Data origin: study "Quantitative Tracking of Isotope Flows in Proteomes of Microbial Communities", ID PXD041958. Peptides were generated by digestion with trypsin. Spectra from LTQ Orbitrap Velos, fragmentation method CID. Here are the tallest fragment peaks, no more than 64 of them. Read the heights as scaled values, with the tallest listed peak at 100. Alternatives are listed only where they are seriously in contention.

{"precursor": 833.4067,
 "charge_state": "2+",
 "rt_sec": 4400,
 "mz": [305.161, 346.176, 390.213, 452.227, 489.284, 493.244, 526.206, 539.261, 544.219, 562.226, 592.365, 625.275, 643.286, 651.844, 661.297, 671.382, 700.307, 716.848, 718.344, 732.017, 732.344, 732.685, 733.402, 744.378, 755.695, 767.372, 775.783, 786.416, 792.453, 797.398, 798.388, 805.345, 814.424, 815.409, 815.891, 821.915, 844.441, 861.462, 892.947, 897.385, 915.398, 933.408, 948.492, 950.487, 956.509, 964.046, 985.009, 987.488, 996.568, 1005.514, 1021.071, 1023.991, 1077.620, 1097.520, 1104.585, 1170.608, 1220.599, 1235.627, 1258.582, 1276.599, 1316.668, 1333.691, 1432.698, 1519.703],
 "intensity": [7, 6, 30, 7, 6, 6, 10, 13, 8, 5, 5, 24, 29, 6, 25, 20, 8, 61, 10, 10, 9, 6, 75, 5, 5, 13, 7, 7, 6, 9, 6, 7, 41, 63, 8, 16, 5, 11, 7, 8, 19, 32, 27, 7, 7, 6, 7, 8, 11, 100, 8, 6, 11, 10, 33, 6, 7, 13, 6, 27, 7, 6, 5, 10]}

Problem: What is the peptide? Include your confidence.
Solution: GGSTGAMVGSQPFVGWK, probability 0.99

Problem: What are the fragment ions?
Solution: 390.213 -> y3 | 489.284 -> y4 | 544.219 -> b7-H2O | 562.226 -> b7 | 643.286 -> b8-H2O | 661.297 -> b8 | 700.307 -> b9-H2O | 733.402 -> y6 | 767.372 -> y15-H2O²⁺ | 805.345 -> b10 | 844.441 -> y7-NH3 | 861.462 -> y7 | 915.398 -> b11-H2O | 933.408 -> b11 | 948.492 -> y8 | 1005.514 -> y9 | 1104.585 -> y10 | 1235.627 -> y11 | 1258.582 -> b14-H2O | 1276.599 -> b14 | 1519.703 -> b16